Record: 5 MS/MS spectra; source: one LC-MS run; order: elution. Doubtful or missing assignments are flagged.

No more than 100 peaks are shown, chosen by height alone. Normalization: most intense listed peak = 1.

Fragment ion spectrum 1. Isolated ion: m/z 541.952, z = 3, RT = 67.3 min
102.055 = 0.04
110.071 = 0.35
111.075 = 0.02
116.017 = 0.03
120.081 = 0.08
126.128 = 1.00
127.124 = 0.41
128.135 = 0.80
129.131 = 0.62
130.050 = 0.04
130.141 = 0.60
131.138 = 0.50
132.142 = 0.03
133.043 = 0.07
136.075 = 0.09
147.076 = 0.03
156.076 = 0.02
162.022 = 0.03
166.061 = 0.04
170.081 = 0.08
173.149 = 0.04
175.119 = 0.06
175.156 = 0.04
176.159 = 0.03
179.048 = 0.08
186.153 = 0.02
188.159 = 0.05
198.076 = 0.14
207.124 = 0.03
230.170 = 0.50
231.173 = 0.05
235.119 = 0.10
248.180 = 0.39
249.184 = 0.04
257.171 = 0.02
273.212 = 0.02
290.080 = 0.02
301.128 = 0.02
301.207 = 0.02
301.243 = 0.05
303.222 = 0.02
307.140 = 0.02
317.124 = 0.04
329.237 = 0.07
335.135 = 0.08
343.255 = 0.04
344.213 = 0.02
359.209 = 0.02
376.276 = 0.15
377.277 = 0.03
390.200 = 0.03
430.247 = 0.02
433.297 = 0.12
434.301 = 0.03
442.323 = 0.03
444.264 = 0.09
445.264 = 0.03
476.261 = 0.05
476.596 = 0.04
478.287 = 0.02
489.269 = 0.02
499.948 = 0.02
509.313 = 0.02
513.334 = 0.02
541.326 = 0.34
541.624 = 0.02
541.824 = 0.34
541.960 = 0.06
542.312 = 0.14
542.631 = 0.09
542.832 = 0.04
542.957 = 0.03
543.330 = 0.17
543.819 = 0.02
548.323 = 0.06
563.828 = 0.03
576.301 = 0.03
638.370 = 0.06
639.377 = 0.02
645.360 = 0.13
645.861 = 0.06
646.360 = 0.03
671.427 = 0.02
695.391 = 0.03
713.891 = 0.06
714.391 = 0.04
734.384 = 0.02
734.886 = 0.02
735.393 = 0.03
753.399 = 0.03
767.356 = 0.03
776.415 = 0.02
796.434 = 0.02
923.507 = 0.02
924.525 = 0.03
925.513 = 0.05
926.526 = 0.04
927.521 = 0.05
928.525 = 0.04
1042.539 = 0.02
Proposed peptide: (+229.16)-C(+57.02)VYDLC(+57.02)AHK(+229.16)
Estimated confidence: tentative
Assigned peaks: 126.128 (reporter ion), 128.135 (reporter ion), 129.131 (reporter ion), 130.141 (reporter ion), 230.170 (intact tag), 131.138 (reporter ion), 127.124 (reporter ion), 110.071 (imm(H)), 376.276 (y1), 136.075 (imm(Y)), 133.043 (imm(C(cam))), 231.173 (intact tag+i), 377.277 (y1+i), 390.200 (b1), 767.356 (b4), 132.142 (reporter ion+i), 257.171 (y2²⁺), 111.075 (imm(H)+i), 513.334 (y2), 489.269 (b2)

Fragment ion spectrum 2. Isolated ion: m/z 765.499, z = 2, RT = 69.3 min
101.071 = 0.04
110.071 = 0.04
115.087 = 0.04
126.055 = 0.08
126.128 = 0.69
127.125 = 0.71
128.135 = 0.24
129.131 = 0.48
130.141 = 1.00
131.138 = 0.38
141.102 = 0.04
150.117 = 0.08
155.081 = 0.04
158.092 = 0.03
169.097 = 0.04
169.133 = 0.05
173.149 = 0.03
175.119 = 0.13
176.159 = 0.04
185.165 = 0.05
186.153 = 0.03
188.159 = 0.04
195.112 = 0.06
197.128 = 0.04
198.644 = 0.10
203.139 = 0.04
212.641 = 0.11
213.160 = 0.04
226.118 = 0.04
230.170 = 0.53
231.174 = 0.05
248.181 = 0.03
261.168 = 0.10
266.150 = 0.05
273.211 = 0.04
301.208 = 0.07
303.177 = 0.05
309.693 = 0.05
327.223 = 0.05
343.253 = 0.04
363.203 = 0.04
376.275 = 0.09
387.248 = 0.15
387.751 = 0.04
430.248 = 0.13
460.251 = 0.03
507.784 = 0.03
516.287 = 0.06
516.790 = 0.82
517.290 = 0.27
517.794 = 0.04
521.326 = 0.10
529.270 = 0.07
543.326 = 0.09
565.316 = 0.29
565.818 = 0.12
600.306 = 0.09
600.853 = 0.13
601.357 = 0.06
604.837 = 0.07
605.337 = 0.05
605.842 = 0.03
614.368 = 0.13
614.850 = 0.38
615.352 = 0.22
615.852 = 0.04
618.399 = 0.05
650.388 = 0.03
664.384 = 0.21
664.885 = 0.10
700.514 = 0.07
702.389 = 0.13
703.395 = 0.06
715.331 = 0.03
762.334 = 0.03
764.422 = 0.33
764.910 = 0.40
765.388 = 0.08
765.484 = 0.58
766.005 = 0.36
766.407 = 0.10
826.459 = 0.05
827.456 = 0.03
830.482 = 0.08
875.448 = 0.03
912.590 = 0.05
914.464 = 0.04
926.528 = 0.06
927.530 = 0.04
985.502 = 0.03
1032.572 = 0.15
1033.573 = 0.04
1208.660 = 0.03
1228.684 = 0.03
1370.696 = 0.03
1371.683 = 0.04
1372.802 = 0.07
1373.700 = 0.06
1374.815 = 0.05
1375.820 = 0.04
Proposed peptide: (+229.16)-LK(+229.16)PDLEK(+229.16)
Estimated confidence: tentative
Assigned peaks: 130.141 (reporter ion), 127.125 (reporter ion), 126.128 (reporter ion), 230.170 (intact tag), 129.131 (reporter ion), 131.138 (reporter ion), 128.135 (reporter ion), 376.275 (y1), 830.482 (y5), 700.514 (b2), 618.399 (y3), 912.590 (b4), 231.174 (intact tag+i), 343.253 (b1)

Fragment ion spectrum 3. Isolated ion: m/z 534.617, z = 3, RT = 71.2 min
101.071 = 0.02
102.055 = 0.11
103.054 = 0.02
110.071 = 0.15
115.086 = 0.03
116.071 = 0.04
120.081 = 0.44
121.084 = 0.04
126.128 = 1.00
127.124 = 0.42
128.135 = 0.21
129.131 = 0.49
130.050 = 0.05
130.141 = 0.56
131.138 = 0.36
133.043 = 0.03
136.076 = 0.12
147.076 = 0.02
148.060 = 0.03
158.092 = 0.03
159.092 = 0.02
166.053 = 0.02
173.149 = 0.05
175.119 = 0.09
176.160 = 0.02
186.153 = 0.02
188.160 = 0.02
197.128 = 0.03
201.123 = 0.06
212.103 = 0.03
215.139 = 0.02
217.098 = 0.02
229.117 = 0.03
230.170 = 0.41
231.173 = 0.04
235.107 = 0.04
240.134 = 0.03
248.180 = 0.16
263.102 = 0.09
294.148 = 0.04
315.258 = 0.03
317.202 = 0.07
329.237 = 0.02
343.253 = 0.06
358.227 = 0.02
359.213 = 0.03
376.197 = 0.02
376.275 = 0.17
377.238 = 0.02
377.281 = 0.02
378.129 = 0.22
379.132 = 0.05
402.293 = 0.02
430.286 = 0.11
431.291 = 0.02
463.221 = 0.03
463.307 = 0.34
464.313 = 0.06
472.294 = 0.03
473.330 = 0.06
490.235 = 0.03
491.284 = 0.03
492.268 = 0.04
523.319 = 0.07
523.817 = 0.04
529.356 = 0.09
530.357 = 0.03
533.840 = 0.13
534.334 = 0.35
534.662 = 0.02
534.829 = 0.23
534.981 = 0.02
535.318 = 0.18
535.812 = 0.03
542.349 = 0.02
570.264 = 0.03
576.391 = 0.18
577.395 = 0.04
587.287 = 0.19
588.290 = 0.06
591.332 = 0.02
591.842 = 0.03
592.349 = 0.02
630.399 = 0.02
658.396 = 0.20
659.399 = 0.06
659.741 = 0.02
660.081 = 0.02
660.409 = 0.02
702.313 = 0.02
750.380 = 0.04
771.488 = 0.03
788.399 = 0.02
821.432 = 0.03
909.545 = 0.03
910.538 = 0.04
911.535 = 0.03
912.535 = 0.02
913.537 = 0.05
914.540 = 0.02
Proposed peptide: (+229.16)-SIVELEDPNSNR
Estimated confidence: firm
Share of listed intensity explained: 51%
From protein: Alpha-2-macroglobulin like 1 (A2ML1, F6YA47)
Assigned peaks: 126.128 (reporter ion), 130.141 (reporter ion), 129.131 (reporter ion), 127.124 (reporter ion), 230.170 (intact tag), 131.138 (reporter ion), 128.135 (reporter ion), 658.396 (b4), 587.287 (y5), 430.286 (b2), 102.055 (imm(E)), 529.356 (b3), 175.119 (y1), 317.202 (b1), 588.290 (y5+i), 659.399 (b4+i), 231.173 (intact tag+i), 294.148 (y5²⁺), 490.235 (y4), 158.092 (y1-NH3), 771.488 (b5), 530.357 (b3+i), 570.264 (y5-NH3), 402.293 (a2), 702.313 (y6), 630.399 (a4), 376.197 (y3), 431.291 (b2+i)

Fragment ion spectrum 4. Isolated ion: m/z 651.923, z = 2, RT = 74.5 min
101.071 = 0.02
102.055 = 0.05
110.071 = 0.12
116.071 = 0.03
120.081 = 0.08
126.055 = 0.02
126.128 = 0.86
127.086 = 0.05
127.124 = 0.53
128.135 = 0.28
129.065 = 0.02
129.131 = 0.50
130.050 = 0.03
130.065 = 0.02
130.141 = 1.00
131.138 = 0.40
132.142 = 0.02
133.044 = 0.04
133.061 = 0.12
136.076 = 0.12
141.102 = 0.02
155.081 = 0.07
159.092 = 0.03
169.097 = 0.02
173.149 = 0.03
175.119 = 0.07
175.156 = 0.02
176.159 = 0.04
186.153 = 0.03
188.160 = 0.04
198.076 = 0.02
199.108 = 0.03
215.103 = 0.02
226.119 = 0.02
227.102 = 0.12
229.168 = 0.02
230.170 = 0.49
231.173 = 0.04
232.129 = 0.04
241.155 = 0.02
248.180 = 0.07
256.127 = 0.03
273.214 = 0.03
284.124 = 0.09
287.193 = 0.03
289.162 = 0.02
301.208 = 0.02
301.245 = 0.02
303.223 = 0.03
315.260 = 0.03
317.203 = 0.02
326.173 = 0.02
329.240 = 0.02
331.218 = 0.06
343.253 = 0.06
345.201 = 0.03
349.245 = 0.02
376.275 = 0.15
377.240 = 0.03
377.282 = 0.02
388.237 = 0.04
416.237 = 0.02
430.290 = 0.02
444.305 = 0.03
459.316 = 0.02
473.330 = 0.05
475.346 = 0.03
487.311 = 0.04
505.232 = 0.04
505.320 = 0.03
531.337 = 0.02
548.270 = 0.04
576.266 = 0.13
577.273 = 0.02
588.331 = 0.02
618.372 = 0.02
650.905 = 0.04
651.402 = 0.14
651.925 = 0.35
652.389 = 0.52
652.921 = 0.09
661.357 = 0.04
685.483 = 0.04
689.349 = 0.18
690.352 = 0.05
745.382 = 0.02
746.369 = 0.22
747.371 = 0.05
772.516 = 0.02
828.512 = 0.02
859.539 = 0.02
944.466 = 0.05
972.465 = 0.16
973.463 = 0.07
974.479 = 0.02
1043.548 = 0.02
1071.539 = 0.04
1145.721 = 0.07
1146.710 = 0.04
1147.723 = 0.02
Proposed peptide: (+229.16)-TLSSPLVK(+229.16)
Estimated confidence: fair
Assigned peaks: 130.141 (reporter ion), 126.128 (reporter ion), 127.124 (reporter ion), 129.131 (reporter ion), 230.170 (intact tag), 131.138 (reporter ion), 651.925 (prec²⁺), 128.135 (reporter ion), 376.275 (y1), 331.218 (b1), 685.483 (y4), 231.173 (intact tag+i), 303.223 (a1), 444.305 (b2), 475.346 (y2), 531.337 (b3), 618.372 (b4), 377.282 (y1+i), 772.516 (y5), 859.539 (y6), 828.512 (b6), 132.142 (reporter ion+i)

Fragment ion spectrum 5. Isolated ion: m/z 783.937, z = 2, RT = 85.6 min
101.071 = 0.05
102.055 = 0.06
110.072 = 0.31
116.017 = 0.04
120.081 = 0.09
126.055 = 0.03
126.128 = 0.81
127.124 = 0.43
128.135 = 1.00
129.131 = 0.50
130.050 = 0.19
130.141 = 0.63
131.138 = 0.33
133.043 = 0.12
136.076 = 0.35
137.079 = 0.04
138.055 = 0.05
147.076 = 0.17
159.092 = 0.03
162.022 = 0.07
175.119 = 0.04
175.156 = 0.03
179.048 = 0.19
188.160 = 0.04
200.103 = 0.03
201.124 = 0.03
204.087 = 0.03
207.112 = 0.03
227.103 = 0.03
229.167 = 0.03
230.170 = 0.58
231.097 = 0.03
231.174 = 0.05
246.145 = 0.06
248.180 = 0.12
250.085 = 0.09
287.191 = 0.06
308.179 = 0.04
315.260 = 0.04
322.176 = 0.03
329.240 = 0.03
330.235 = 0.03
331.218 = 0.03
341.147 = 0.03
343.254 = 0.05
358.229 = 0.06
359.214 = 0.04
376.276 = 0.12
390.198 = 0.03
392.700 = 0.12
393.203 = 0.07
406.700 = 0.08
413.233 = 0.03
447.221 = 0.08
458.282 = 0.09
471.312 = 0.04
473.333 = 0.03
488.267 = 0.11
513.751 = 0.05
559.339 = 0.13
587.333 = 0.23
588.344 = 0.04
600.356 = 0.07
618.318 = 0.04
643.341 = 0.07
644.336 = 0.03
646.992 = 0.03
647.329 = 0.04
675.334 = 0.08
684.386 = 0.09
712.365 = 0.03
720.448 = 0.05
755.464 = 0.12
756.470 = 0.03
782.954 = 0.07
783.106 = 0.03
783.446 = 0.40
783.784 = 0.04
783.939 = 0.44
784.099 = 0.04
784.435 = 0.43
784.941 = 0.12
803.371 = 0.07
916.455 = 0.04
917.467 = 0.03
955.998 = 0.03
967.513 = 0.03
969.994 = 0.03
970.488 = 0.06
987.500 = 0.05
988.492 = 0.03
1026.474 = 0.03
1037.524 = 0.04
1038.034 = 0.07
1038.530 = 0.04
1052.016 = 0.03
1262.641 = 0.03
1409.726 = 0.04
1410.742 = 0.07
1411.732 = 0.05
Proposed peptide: (+229.16)-GALEFGNSWK(+229.16)
Estimated confidence: tentative
Assigned peaks: 128.135 (reporter ion), 126.128 (reporter ion), 130.141 (reporter ion), 230.170 (intact tag), 129.131 (reporter ion), 783.939 (prec²⁺), 127.124 (reporter ion), 784.435 (prec²⁺+i), 131.138 (reporter ion), 784.941 (prec²⁺+2i), 376.276 (y1), 120.081 (imm(F)), 600.356 (b4), 287.191 (b1), 358.229 (b2), 102.055 (imm(E)), 231.174 (intact tag+i), 987.500 (b8-H2O), 471.312 (b3), 159.092 (imm(W)), 330.235 (a2), 967.513 (y6)

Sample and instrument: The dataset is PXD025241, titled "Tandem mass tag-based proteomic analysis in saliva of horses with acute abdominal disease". The biological material was derived from Equus caballus. The study asks how the salivary proteome of horses changes with acute abdominal disease, to find possible biomarkers. Saliva from diseased horses and healthy horses was labelled with TMT 6-plex and run in multiplexed sets, each containing a pooled internal standard. Experimental condition: material: saliva; mixed conditions: acute abdominal disease and healthy horses with pooled internal standard. Cleavage enzyme: trypsin. Acquisition was done on Q Exactive Plus.